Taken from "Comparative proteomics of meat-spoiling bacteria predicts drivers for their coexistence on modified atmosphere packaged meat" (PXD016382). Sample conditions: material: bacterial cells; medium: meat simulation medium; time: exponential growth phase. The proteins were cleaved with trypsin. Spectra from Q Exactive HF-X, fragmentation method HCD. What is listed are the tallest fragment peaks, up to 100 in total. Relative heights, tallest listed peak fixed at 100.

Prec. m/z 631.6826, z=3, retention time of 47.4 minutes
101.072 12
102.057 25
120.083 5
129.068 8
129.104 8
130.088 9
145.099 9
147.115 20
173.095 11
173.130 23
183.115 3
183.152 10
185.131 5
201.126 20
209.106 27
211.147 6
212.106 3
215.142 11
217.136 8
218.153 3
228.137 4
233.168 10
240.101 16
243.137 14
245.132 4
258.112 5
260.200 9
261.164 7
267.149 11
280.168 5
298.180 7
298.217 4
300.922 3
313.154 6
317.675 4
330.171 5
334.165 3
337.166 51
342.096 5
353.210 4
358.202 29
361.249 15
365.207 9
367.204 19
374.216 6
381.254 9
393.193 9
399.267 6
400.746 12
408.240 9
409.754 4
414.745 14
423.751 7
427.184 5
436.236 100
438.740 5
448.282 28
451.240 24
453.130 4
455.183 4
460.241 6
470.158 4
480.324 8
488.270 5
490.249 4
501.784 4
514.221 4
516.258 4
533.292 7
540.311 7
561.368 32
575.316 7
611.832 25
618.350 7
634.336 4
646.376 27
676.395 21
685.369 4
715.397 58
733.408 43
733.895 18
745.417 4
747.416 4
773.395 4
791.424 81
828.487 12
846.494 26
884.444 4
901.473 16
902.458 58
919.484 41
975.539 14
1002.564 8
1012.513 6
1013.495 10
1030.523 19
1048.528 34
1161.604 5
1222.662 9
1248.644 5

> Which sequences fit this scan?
{"AHQVPLSLEQNDLSTLK": 0.99}

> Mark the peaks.
101.072: Imm-Q
102.057: Imm-E
129.104: y(1)-H2O
130.088: y(1)-NH3
147.115: y(1)
173.130: internal LS-CO
183.115: internal LS-H2O
183.152: internal PL-CO
201.126: internal LS
209.106: b(2)
211.147: internal PL
215.142: internal TL
228.137: internal QV
240.101: internal EQ-H2O
243.137: internal LE
258.112: internal EQ
260.200: y(2)
267.149: b(5)^2
280.168: internal PLS-H2O
298.180: internal PLS
330.171: internal SLE
337.166: b(3)
358.202: b(7)-H2O^2
361.249: y(3)
367.204: b(7)^2
408.240: a(4)
414.745: b(8)-H2O^2
423.751: b(8)^2
436.236: b(4)
448.282: y(4)
451.240: y(8)-NH3^2
488.270: b(9)^2
516.258: b(5)-NH3
533.292: b(5)
540.311: internal PLSLE
561.368: y(5)
646.376: b(6)
676.395: y(6)
715.397: b(7)-H2O
733.408: b(7)
828.487: b(8)-H2O
846.494: b(8)
901.473: y(8)-NH3
975.539: b(9)
1030.523: y(9)-NH3

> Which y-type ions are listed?
y1, y2, y3, y4, y5 and y6.

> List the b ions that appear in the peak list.
b2, b3, b4, b5, b6, b7, b8 and b9.

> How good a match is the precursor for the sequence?
theoretical_mz=631.6741; error=+13.5 ppm.